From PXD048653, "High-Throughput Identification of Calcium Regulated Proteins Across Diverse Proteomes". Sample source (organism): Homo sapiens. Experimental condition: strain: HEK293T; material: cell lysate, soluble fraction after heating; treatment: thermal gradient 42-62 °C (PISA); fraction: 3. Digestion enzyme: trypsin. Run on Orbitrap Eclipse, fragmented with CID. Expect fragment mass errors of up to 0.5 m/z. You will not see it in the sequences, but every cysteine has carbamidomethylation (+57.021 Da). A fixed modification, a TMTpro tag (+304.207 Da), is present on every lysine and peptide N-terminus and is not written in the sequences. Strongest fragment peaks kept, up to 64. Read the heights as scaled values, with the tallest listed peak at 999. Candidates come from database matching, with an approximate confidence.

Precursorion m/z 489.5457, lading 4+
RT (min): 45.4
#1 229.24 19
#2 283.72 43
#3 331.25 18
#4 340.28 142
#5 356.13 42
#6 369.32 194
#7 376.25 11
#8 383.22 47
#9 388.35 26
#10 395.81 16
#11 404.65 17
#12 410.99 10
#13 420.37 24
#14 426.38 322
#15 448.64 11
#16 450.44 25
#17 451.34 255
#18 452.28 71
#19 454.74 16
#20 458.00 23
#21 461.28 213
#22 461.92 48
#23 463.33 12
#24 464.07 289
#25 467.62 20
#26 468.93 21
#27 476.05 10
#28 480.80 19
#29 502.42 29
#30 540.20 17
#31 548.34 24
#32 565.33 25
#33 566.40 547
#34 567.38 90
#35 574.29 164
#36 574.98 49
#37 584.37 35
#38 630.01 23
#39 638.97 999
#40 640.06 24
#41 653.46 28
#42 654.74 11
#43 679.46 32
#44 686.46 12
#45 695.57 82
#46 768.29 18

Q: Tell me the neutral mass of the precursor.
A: The calculation (m/z − 1.00728) × 4 returns 1954.154 Da.

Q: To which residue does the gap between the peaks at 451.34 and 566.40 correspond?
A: The distance between the peaks is 115.06, which fits the residue mass of aspartate (D), 115.03.

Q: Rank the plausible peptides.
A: KPSPEELDK (99%)

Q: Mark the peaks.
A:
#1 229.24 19 unassigned
#2 283.72 43 y2++
#3 331.25 18 unassigned
#4 340.28 142 y3++
#5 356.13 42 unassigned
#6 369.32 194 b1++
#7 376.25 11 unassigned
#8 383.22 47 unassigned
#9 388.35 26 unassigned
#10 395.81 16 unassigned
#11 404.65 17 unassigned
#12 410.99 10 unassigned
#13 420.37 24 unassigned
#14 426.38 322 unassigned
#15 448.64 11 unassigned
#16 450.44 25 unassigned
#17 451.34 255 y1
#18 452.28 71 y1 isotope
#19 454.74 16 unassigned
#20 458.00 23 unassigned
#21 461.28 213 b3++
#22 461.92 48 unassigned
#23 463.33 12 unassigned
#24 464.07 289 unassigned
#25 467.62 20 unassigned
#26 468.93 21 unassigned
#27 476.05 10 unassigned
#28 480.80 19 unassigned
#29 502.42 29 unassigned
#30 540.20 17 unassigned
#31 548.34 24 y2-H2O
#32 565.33 25 unassigned
#33 566.40 547 y2
#34 567.38 90 y2 isotope
#35 574.29 164 b5++
#36 574.98 49 unassigned
#37 584.37 35 unassigned
#38 630.01 23 unassigned
#39 638.97 999 b6++
#40 640.06 24 unassigned
#41 653.46 28 unassigned
#42 654.74 11 unassigned
#43 679.46 32 y3
#44 686.46 12 unassigned
#45 695.57 82 b7++
#46 768.29 18 unassigned

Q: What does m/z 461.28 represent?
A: The annotation at m/z 461.28 is b3++, which stands for the first 3 residues (KPS), charge 2+.

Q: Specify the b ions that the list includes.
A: b1, b3, b5, b6 and b7.